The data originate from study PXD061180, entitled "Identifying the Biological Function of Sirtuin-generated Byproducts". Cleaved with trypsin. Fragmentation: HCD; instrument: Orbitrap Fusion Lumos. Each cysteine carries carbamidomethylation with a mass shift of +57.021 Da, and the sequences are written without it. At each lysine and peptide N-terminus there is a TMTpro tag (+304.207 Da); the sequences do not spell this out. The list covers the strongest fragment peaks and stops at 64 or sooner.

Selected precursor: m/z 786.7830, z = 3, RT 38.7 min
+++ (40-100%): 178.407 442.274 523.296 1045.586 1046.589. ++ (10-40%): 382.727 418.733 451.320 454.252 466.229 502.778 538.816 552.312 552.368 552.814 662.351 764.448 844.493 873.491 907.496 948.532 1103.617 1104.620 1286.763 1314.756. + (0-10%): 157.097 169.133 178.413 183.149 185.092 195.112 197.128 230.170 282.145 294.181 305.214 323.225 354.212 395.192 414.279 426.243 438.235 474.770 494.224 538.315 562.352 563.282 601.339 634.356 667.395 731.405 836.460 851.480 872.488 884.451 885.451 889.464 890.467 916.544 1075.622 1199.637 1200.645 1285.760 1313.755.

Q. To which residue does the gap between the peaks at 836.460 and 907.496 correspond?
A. A gap of 71.036 fits alanine (A), residue mass 71.037.

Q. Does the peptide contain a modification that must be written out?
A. No modification to report.

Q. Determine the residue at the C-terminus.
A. K, lysine.

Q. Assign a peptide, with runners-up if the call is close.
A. HPPAEAPVPIPPSPDTK (confidence 99%)

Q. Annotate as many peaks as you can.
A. [(523.30, "y7^2+"), (1046.59, "y7 13C"), (1045.59, "y7"), (442.27, "b1"), (454.25, "b6^2+"), (764.45, "y4"), (552.31, "b8^2+"), (552.37, "y2"), (948.53, "y6"), (907.50, "b6"), (1104.62, "b8 13C"), (466.23, "int PPAEA"), (502.78, "b7^2+"), (1103.62, "b8"), (382.73, "y4^2+"), (451.32, "y1"), (418.73, "b5^2+"), (1286.76, "a10 13C"), (282.15, "int PPS"), (851.48, "y5"), (1285.76, "a10"), (414.28, "a1"), (1313.76, "b10"), (395.19, "int PPAE"), (474.77, "y6^2+"), (836.46, "b5"), (494.22, "int PPSPD"), (1075.62, "a8"), (169.13, "int PV-CO"), (563.28, "int PPAEAP"), (667.40, "y3"), (305.21, "tag ion"), (185.09, "int PS"), (426.24, "y5^2+"), (195.11, "int PP"), (157.10, "int PS-CO"), (294.18, "int PVP"), (197.13, "int PV"), (354.21, "b4^2+")]

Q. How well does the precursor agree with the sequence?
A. By calculation the m/z is 786.7820, which means an error of +1.3 ppm.

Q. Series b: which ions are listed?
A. b1, b4, b5, b6, b7, b8 and b10.

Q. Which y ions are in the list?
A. y1, y2, y3, y4, y5, y6 and y7.